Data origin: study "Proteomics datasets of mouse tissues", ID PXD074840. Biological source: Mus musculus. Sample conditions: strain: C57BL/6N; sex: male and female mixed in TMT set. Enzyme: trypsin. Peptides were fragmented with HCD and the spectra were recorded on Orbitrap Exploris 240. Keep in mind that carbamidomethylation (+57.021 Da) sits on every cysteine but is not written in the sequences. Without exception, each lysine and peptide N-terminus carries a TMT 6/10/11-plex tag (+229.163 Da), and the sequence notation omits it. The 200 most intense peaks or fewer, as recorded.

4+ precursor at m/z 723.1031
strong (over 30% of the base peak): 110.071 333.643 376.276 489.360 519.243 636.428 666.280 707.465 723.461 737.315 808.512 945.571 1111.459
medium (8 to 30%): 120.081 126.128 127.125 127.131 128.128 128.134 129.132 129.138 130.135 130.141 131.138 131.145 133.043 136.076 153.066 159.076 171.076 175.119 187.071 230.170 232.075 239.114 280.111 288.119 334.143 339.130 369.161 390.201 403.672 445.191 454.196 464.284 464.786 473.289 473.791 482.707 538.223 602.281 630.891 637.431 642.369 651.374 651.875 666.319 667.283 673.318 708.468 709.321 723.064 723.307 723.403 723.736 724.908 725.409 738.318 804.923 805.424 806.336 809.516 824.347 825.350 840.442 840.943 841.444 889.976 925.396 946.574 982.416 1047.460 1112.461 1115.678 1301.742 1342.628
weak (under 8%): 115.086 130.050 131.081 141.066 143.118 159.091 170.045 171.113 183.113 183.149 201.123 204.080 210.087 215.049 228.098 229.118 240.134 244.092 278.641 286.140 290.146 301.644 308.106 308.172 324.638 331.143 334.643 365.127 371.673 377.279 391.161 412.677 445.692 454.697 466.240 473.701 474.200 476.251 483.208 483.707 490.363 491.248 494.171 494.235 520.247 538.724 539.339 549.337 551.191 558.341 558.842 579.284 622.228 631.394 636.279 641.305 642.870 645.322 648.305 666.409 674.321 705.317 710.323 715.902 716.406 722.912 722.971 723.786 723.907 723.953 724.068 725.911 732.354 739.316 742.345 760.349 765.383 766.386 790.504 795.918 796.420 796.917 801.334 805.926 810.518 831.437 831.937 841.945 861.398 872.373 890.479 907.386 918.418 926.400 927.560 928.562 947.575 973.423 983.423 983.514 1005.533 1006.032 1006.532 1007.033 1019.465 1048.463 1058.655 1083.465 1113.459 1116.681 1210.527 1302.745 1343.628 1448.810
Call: CEM(+15.99)ASTGEVACFGEGIHTAFLK (confidence 99%)
Modifications: oxidation on M3
Theoretical neutral mass: 2888.3913 Da
Mass error: -2.8 ppm
Intensity explained: 73%
Backbone bonds with an ion: 20 of 21
Explained peaks: 110.071 H immonium, 120.081 F immonium, 126.128 tag reporter, 127.125 tag reporter, 127.131 tag reporter, 128.128 tag reporter, 128.134 tag reporter, 129.132 tag reporter, 129.138 tag reporter, 130.135 tag reporter, 130.141 tag reporter, 131.081 AS-CO internal, 131.138 tag reporter, 131.145 tag reporter, 133.043 C(cam) immonium, 141.066 AS-H2O internal, 143.118 VA-CO internal, 159.076 AS internal, 171.113 VA internal, 187.071 GE internal, 201.123 EV-CO internal, 204.080 AC-CO internal, 229.118 EV internal, 230.170 intact tag, 232.075 AC internal, 239.114 HT internal, 244.092 GEG internal, 280.111 CF-CO internal, 286.140 GEV internal, 288.119 TGE internal, 308.106 CF internal, 308.172 GIH internal, 331.143 VAC internal, 365.127 CFG internal, 376.276 y(1), 377.279 y(1)+i, 390.201 b(1), 391.161 FGEG internal, 464.284 y(6)-H2O^2, 464.786 y(6)-H2O^2+i, 473.289 y(6)^2, 473.791 y(6)^2+i, 489.360 y(2), 490.363 y(2)+i, 491.248 a(2), 494.171 CFGE internal, 519.243 b(2), 520.247 b(2)+i, 549.337 y(8)-H2O^2, 558.341 y(8)^2, 558.842 y(8)^2+i, 602.281 b(3)-CH4SO, 636.428 y(3), 637.431 y(3)+i, 642.369 y(10)-H2O^2, 642.870 y(10)-H2O^2+i, 651.374 y(10)^2, 651.875 y(10)^2+i, 666.280 b(3), 667.283 b(3)+i, 673.318 b(4)-CH4SO, 674.321 b(4)-CH4SO+i, 707.465 y(4), 708.468 y(4)+i, 709.321 a(4), 710.323 a(4)+i, 715.902 y(11)-H2O^2, 716.406 y(11)-H2O^2+i, 724.908 y(11)^2, 725.409 y(11)^2+i, 725.911 y(11)^2+2i, 737.315 b(4), 738.318 b(4)+i, 739.316 b(4)+2i, 760.349 b(5)-CH4SO, 790.504 y(5)-H2O, 795.918 y(12)-H2O^2, 796.420 y(12)-H2O^2+i, 796.917 y(12)-H2O^2+2i, 804.923 y(12)^2, 805.424 y(12)^2+i, 805.926 y(12)^2+2i, 806.336 b(5)-H2O, 808.512 y(5), 809.516 y(5)+i, 810.518 y(5)+2i, 824.347 b(5), 825.350 b(5)+i, 831.437 y(13)-H2O^2, 831.937 y(13)-H2O^2+i, 840.442 y(13)^2, 840.943 y(13)^2+i, 841.444 y(13)^2+2i, 841.945 y(13)^2+3i, 861.398 b(6)-CH4SO, 889.976 y(14)^2, 890.479 y(14)^2+i, 907.386 b(6)-H2O, 918.418 b(7)-CH4SO, 925.396 b(6), 926.400 b(6)+i, 927.560 y(6)-H2O, 928.562 y(6)-H2O+i, 945.571 y(6), 946.574 y(6)+i, 947.575 y(6)+2i, 982.416 b(7), 983.423 b(7)+i, 1047.460 b(8)-CH4SO, 1048.463 b(8)-CH4SO+i, 1058.655 y(7), 1083.465 a(8), 1111.459 b(8), 1112.461 b(8)+i, 1113.459 b(8)+2i, 1115.678 y(8), 1116.681 y(8)+i, 1210.527 b(9), 1301.742 y(10), 1302.745 y(10)+i, 1448.810 y(11)